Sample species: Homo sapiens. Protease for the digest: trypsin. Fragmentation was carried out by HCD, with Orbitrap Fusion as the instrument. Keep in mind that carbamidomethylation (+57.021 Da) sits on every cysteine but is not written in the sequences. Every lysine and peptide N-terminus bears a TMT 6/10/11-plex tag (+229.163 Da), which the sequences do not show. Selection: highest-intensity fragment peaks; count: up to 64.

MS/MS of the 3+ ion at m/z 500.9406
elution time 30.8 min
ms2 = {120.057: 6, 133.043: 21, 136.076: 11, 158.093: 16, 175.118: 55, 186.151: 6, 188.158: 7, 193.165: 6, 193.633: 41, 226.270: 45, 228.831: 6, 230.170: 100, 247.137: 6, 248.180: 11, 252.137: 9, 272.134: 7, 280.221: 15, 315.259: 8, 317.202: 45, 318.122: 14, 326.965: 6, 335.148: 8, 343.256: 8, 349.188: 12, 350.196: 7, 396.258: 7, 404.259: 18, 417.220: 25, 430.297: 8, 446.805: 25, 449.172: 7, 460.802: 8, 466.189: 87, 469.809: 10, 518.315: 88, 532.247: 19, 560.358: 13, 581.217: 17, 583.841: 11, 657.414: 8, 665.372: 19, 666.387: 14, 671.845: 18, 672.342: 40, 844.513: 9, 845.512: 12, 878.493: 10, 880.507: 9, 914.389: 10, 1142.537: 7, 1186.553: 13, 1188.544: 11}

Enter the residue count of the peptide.
It has 8 residues.

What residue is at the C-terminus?
Arginine, i.e. R.

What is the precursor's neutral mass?
In daltons, 1499.800, from (m/z − 1.00728) × 3.

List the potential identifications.
KYGLN[+0.9840]MCR (very high, 99%)

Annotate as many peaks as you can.
m/z 133.043: imm(C(cam))
m/z 136.076: imm(Y)
m/z 158.093: y1-NH3
m/z 175.118: y1
m/z 230.170: cleaved tag
m/z 318.122: y2-NH3
m/z 335.148: y2
m/z 404.259: b3(2+)
m/z 460.802: b4(2+)
m/z 466.189: y3
m/z 518.315: b5(2+)
m/z 581.217: y4
m/z 583.841: b6(2+)
m/z 914.389: y7

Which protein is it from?
Small ribosomal subunit protein uS14 (RPS29, P62273), residues 33 to 40.

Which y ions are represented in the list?
y1, y2, y3, y4 and y7.

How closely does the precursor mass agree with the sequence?
Error in ppm: +0.4 (calculated m/z 500.9404).

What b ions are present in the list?
b3, b4, b5 and b6.